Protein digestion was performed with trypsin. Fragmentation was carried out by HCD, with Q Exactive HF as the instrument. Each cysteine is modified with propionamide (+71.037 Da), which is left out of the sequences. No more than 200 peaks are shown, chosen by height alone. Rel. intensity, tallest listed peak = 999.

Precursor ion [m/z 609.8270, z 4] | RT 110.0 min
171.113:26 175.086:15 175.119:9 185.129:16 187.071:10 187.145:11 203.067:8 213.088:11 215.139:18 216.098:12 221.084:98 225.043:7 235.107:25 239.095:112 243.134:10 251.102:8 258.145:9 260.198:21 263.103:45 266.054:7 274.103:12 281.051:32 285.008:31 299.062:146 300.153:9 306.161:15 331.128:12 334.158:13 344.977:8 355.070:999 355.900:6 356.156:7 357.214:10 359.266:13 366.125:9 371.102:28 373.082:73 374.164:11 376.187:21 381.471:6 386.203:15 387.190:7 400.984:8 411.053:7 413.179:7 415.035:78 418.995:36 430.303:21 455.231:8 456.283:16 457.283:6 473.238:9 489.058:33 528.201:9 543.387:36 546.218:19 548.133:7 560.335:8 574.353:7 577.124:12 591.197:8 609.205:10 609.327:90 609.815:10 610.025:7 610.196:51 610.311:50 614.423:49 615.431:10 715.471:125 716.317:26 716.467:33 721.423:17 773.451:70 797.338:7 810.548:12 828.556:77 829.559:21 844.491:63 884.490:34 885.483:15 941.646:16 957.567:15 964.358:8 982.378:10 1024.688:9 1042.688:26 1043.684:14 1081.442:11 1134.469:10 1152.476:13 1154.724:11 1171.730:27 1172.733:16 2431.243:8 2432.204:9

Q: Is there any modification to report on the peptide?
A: No modification to report.

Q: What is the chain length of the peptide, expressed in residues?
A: 25 residues.

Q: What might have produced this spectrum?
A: AVSGASAGDYSDAIETLLTAIAVIK - 99%

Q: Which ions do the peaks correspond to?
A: 171.113 (b(2)); 258.145 (b(3)); 260.198 (y(2)); 359.266 (y(3)); 386.203 (b(5)); 430.303 (y(4)); 473.238 (b(6)); 543.387 (y(5)); 614.423 (y(6)); 615.431 (y(6) 13C); 715.471 (y(7)); 716.317 (b(9)); 810.548 (y(8)-18); 828.556 (y(8)); 829.559 (y(8) 13C); 941.646 (y(9)); 1042.688 (y(10)); 1043.684 (y(10) 13C); 1081.442 (b(12)); 1134.469 (b(13)-18); 1152.476 (b(13)); 1171.730 (y(11)); 1172.733 (y(11) 13C)

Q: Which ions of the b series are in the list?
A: b2, b3, b5, b6, b9, b12 and b13.

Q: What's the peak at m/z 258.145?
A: Peak at m/z 258.145, assigned b(3): the first 3 residues (AVS), charge 1+.